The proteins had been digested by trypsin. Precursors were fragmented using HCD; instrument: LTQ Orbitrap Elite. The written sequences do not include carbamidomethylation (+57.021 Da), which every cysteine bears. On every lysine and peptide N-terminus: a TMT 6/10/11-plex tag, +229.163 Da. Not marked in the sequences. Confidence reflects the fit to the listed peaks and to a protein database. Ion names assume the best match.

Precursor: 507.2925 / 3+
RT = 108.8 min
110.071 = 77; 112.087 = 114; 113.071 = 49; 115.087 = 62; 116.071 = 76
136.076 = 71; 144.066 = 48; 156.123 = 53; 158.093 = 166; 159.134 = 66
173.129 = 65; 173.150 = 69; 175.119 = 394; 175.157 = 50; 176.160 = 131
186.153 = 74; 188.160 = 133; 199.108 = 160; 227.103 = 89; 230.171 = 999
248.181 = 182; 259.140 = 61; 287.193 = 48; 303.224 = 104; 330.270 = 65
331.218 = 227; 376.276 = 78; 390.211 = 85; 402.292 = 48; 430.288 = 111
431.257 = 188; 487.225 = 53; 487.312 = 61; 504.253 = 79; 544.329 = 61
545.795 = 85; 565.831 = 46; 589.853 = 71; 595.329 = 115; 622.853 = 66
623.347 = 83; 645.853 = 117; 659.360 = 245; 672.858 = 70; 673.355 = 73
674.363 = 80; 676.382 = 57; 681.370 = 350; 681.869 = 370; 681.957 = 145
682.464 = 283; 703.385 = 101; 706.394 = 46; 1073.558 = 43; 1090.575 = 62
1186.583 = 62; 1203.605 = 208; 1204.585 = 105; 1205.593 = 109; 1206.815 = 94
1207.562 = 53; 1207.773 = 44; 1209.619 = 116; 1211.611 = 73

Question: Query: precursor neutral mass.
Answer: M = (m/z − 1.00728) × 3 = 1518.856 Da.

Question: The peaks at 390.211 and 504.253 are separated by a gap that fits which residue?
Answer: For a gap of 114.042, the match is asparagine (N), with residue mass 114.043.

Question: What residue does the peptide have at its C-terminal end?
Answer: Arginine, i.e. R.

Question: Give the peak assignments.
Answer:
175.12 → y1
390.21 → y4
504.25 → y5
431.26 → y6++
1090.58 → y9
545.80 → y9++
595.33 → y10++
331.22 → b1
430.29 → b2
487.31 → b3
544.33 → b4
659.36 → b5
565.83 → b7++
622.85 → b9++
158.09 → y1-NH3
259.14 → y2-NH3
487.23 → y5-NH3
1073.56 → y9-NH3
303.22 → a1
402.29 → a2
112.09 → Imm-R-NH3
230.17 → cleaved tag

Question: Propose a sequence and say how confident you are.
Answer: TVGGDKNGGTR (0.99)

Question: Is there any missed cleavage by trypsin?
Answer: 1 altogether: after K6.

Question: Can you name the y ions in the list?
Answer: y1, y4, y5, y6, y9 and y10.